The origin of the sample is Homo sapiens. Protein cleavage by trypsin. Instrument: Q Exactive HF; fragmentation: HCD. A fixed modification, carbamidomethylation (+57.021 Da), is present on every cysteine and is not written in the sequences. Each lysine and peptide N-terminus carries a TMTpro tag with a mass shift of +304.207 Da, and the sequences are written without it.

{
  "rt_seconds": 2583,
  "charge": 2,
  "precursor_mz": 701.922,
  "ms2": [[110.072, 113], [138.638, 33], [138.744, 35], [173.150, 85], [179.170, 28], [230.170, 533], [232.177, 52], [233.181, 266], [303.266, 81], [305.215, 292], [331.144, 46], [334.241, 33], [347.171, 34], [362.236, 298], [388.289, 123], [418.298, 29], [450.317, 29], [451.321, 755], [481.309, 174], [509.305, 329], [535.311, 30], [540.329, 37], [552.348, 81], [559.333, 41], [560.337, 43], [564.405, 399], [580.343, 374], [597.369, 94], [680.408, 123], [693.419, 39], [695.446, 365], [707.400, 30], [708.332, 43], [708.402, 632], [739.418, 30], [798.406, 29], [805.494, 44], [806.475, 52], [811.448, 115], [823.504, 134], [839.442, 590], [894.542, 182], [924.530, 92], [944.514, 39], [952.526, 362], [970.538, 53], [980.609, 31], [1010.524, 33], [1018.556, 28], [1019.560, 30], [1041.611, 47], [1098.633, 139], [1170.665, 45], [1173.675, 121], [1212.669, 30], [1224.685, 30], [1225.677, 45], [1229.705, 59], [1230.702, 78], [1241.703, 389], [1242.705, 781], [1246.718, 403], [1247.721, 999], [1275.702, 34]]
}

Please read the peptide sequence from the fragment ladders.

A precursor at m/z 701.922 with charge 2+ means a neutral mass of 1401.829 Da.

Beginning at water plus a proton (19.018), read the y ions from the C-terminus:
y1 451.321: +432.303 = K(+304.21)
y2 564.405: +113.084 = L/I
y3 695.446: +131.041 = M
y4 823.504: +128.058 = Q
y5 894.542: +71.038 = A
y6 1041.611: +147.069 = F
How far from the last y ion to MH+? 361.23 = G with the terminal +304.21

Series: b; read from: N-terminus; start: a proton (1.007):
b1 362.236: +361.229 = G with the terminal +304.21
b2 509.305: +147.069 = F
b3 580.343: +71.038 = A
b4 708.402: +128.059 = Q
b5 839.442: +131.040 = M
b6 952.526: +113.084 = L/I
MH+ - H2O - last b ion: 432.30 = K(+304.21)

The spectrum matches GFAQMLK, whose calculated mass is 1401.830 Da. These steps cannot tell L from I.

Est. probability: 0.99
Peak assignments:
305.215	tag ion
331.144	internal AQM
334.241	a1
347.171	internal FAQ
362.236	b1
451.321	y1
481.309	a2
509.305	b2
552.348	a3
564.405	y2
580.343	b3
680.408	a4
695.446	y3
708.402	b4
805.494	y4-H2O
806.475	y4-NH3
811.448	a5
823.504	y4
839.442	b5
894.542	y5
924.530	a6
952.526	b6
1041.611	y6